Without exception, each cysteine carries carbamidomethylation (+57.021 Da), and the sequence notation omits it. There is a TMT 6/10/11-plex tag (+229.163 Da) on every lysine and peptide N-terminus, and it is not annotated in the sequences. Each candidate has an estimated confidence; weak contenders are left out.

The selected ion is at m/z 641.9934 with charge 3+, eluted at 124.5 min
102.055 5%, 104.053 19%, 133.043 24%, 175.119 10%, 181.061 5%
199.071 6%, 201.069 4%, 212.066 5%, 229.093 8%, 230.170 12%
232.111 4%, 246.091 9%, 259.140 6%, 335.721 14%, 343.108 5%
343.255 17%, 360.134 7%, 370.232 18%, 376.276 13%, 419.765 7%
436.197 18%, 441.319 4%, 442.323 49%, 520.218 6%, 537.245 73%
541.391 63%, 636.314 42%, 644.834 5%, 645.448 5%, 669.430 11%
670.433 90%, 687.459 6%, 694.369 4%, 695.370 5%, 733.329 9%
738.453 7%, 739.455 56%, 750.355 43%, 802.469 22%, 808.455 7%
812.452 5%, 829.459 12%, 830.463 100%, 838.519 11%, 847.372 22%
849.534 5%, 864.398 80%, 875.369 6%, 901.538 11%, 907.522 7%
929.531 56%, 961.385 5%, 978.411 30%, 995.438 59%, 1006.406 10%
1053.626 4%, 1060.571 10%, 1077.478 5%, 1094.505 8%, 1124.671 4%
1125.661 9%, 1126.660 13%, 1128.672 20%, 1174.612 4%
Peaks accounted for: immonium E (102.06) | immonium M (104.05) | immonium C(cam) (133.04) | y(1) (175.12) | int(NN) (229.09) | intact tag (230.17) | int(MN) (246.09) | y(2)-NH3 (259.14) | b(1) (343.26) | int(MNN) (360.13) | y(3) (436.20) | b(2) (442.32) | y(4)-NH3 (520.22) | y(4) (537.25) | b(3) (541.39) | y(5) (636.31) | b(4) (670.43) | y(6)-NH3 (733.33) | y(6) (750.36) | a(5) (802.47) | b(5)-H2O (812.45) | b(5) (830.46) | y(7)-NH3 (847.37) | y(7) (864.40) | a(6) (901.54) | b(6) (929.53) | y(8)-NH3 (978.41) | y(8) (995.44) | b(7) (1060.57) | y(9)-NH3 (1077.48) | y(9) (1094.51) | b(8) (1174.61)
First choice: LVVECVMNNVTCTR
Confidence in the match: 99%
Mods: only the fixed ones; Molecular formula: C76[13C]4H139N22[15N]O25S3; Bonds covered: 12 of 13; Observed mass: 1922.958 Da

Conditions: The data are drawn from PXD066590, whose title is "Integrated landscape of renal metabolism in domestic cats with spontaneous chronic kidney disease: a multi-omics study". The analysed material came from Felis catus. Conditions of this sample: material: kidney medulla. Enzyme: trypsin. Spectrometer: Orbitrap Fusion Lumos.